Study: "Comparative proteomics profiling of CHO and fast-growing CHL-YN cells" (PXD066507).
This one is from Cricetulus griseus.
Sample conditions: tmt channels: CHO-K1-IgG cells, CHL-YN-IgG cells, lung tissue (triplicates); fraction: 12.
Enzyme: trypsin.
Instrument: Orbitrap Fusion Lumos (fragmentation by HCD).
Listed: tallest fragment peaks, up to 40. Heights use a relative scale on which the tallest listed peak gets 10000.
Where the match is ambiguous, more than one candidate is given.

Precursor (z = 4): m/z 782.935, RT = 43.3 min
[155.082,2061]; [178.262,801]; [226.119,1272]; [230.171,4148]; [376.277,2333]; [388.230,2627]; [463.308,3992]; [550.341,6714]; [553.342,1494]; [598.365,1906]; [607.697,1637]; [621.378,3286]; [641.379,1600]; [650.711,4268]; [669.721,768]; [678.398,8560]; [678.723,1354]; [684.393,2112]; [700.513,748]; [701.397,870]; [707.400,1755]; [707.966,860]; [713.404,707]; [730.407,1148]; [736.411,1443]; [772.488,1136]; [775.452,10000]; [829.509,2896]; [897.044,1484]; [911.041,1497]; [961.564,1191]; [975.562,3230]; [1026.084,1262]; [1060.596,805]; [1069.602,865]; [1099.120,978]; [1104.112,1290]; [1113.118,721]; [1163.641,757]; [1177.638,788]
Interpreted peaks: 775.452 [y6]; 678.398 [y5]; 550.341 [y3]; 650.711 [b10^3+]; 230.171 [tag ion]; 463.308 [y2]; 621.378 [y4]; 975.562 [b10^2+]; 829.509 [b8^2+]; 388.230 [y6^2+]; 376.277 [y1]; 684.393 [b11^3+]; 155.082 [internal-PG]; 607.697 [b9^3+]; 911.041 [b9^2+]; 553.342 [b8^3+]; 1104.112 [b13-H2O^2+]; 226.119 [internal-PGA]; 1026.084 [b11^2+]; 772.488 [b7^2+]; 1069.602 [b12^2+]; 707.966 [b6^2+]; 1060.596 [b12-H2O^2+]; 1177.638 [b14^2+]; 700.513 [b2]; 1113.118 [b13^2+]; 713.404 [b12^3+]
Assignment: (+229.16)-LK(+229.16)VEK(+229.16)EENYETSSEPGASSK(+229.16)
P(correct): 99%
Mods: a TMT 6/10/11-plex tag on the N-terminus, a TMT 6/10/11-plex tag on K2, a TMT 6/10/11-plex tag on K5 and a TMT 6/10/11-plex tag on K20 | Elemental formula: C125[13C]16H230N28[15N]4O46 | Monoisotopic mass: 3127.7060 Da